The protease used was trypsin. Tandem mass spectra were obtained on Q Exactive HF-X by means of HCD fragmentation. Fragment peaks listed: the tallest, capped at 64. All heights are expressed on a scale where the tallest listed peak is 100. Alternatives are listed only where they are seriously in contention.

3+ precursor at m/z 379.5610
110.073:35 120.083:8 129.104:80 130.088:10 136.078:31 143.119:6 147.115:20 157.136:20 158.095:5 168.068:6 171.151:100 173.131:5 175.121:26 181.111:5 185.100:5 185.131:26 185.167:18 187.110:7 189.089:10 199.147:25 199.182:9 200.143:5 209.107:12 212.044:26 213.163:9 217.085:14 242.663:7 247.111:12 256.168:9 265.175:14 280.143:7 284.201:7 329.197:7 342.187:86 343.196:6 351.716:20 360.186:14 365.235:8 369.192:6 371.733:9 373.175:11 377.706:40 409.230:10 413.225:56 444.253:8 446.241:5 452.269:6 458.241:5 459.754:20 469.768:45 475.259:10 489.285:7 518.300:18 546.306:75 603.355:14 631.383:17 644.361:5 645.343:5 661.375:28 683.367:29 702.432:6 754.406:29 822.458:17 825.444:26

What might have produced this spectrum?
VVIAAHGNSLR
P(correct): 99%

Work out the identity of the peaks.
{"110.073": "Imm-H", "157.136": "int(IA-CO)", "158.095": "y_1-NH3+", "171.151": "a_2+", "175.121": "y_1+", "181.111": "int(AH-CO)", "185.131": "int(IA)", "185.167": "int(VI-CO)", "199.147": "b_2+", "209.107": "int(AH)", "213.163": "int(VI)", "256.168": "int(IAA)", "280.143": "int(AAH)", "284.201": "int(VIA)", "342.187": "y_6++", "369.192": "y_7-NH3++", "377.706": "y_7++", "413.225": "y_8++", "469.768": "y_9++", "489.285": "y_4+", "546.306": "y_5+", "683.367": "y_6+", "754.406": "y_7+", "825.444": "y_8+"}

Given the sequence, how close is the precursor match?
Computed m/z 379.5560, giving +13.2 ppm error.

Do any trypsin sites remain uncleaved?
None present.

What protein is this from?
2,3-bisphosphoglycerate-dependent phosphoglycerate mutase (gpmA, A0AB35G0W1, Leuconostoc gelidum), residues 184 to 194; number of other genes with the same peptide: 1.

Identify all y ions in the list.
y1, y4, y5, y6, y7, y8 and y9.